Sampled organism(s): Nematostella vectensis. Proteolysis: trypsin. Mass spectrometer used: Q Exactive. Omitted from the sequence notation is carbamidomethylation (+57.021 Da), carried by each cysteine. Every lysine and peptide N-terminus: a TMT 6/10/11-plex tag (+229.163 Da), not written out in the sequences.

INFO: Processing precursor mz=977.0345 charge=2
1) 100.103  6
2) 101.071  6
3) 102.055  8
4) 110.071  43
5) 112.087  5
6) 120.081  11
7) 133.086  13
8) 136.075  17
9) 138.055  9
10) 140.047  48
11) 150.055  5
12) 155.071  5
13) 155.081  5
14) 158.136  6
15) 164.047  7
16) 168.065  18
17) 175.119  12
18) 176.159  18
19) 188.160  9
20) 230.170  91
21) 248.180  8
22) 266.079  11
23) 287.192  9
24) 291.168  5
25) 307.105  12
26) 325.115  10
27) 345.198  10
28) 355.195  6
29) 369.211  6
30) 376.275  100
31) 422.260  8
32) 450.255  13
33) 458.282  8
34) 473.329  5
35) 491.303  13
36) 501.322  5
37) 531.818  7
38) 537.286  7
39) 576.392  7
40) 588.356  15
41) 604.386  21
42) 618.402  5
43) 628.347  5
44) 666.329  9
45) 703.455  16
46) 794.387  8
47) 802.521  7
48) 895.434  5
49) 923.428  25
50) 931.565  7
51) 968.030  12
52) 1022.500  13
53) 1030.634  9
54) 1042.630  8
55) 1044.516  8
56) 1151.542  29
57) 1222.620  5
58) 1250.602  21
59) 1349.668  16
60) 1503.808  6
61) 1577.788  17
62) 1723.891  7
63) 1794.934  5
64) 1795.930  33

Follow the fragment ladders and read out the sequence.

Precursor m/z 977.0345, charge 2+, neutral mass 1952.054 Da.

y ions read from the C-terminal end; the starting point is water plus a proton (19.018):
y1 376.275: +357.257 = K(+229.16)
y2 491.303: +115.028 = D
y3 604.386: +113.083 = L/I
y4 703.455: +99.069 = V
y5 802.521: +99.066 = V
y6 931.565: +129.044 = E
y7 1030.634: +99.069 = V
y? 1503.808: +473.174 = a stretch that the mass alone does not identify
Last y ion to whole peptide (MH+): 449.25 = possibly G + Y, after taking off the terminal +229.16

Starting from a proton (1.007), the b series reads from the N-terminus:
b1 287.192: +286.185 = G with the terminal +229.16
b2 450.255: +163.063 = Y
b3 537.286: +87.031 = S
b4 666.329: +129.043 = E
b5 794.387: +128.058 = Q
b6 923.428: +129.041 = E
b7 1022.500: +99.072 = V
b8 1151.542: +129.042 = E
b9 1250.602: +99.060 = V
b10 1349.668: +99.066 = V
b12 1577.788: +228.120 = possibly D + L/I, or E + V
Whole peptide (MH+, less water) minus the last b ion: 357.26 = K(+229.16)

The sequence assigned to this spectrum is GYSEQEVEVVLDK, and its computed mass is 1952.051 Da. Note that the steps do not separate L from I.

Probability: 0.99
Fragment assignments:
immonium Q: 101.071
immonium E: 102.055
immonium Y: 136.075
cleaved tag: 230.170
b1: 287.192
y1: 376.275
a2: 422.260
b2: 450.255
y2: 491.303
b3: 537.286
y3: 604.386
b4: 666.329
y4: 703.455
b5: 794.387
y5: 802.521
a6: 895.434
b6: 923.428
y6: 931.565
precursor-H2O 2+: 968.030
b7: 1022.500
y7: 1030.634
b8: 1151.542
a9: 1222.620
b9: 1250.602
b10: 1349.668
y11: 1503.808
b12: 1577.788